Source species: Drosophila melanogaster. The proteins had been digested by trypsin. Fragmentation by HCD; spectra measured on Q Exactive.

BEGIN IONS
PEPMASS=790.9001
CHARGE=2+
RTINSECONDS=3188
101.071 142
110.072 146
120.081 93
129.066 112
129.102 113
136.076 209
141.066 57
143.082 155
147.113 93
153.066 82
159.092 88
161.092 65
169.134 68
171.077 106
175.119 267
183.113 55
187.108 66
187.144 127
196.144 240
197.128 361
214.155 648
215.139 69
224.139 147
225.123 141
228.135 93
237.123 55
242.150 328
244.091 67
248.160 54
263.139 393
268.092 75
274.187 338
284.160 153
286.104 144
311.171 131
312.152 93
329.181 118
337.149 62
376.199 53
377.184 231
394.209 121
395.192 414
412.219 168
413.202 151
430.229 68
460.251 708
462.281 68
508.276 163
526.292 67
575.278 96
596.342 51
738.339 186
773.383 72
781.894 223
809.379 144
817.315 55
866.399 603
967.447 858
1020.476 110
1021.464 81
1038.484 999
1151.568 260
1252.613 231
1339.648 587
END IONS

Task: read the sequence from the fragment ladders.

The precursor appears at m/z 790.9001 with charge 2+; its neutral mass is 1579.786 Da.

y series (read from the C-terminus; start 19.018, water plus a proton):
y1 175.119: +156.101 = R
y2 274.187: +99.068 = V
y(n) 460.251: +186.064 = a gap that could be W, or A + D, or E + G
y(n) 575.278: +115.027 = D
y(n) 738.339: +163.061 = Y
y(n) 809.379: +71.040 = A
y(n) 866.399: +57.020 = G
y(n) 967.447: +101.048 = T
y(n) 1038.484: +71.037 = A
y(n) 1151.568: +113.084 = L/I
y(n) 1252.613: +101.045 = T
y(n) 1339.648: +87.035 = S
Between the last y ion and the whole peptide (MH+): 241.14 = a gap that could be L/I + Q

In the b series, reading runs from the N-terminus and begins at a proton (1.007):
b2 242.150: +241.143 = a gap that could be L/I + Q
b3 329.181: +87.031 = S
b4 430.229: +101.048 = T

These steps get as far as <gap 241.143>STLATGAYD<gap 186.064>VR, leaving the gaps open. I and L are not distinguished.

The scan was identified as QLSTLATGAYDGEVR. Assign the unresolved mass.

241.143 = QL (calculated 241.143)
186.064 = GE (calculated 186.064)
The whole peptide comes to 1579.784 Da, against 1579.786 measured.

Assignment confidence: confident
Ion assignments: 1038.484: y10, 967.447: y9, 460.251: y4, 214.155: a2, 866.399: y8, 1339.648: y13, 197.128: internal TL-H2O, 274.187: y2, 242.150: b2, 175.119: y1, 1151.568: y11, 1252.613: y12, 781.894: precursor-H2O++, 136.076: immonium Y, 738.339: y6, 412.219: b4-H2O, 413.202: b4-NH3, 224.139: b2-H2O, 809.379: y7, 101.071: a1, 225.123: b2-NH3, 311.171: b3-H2O, 187.144: internal TL-CO, 329.181: b3, 129.066: internal GA, 1020.476: y10-H2O, 575.278: y5, 312.152: b3-NH3, 1021.464: y10-NH3, 215.139: internal TL, 430.229: b4, 526.292: b5-NH3, 596.342: b6-H2O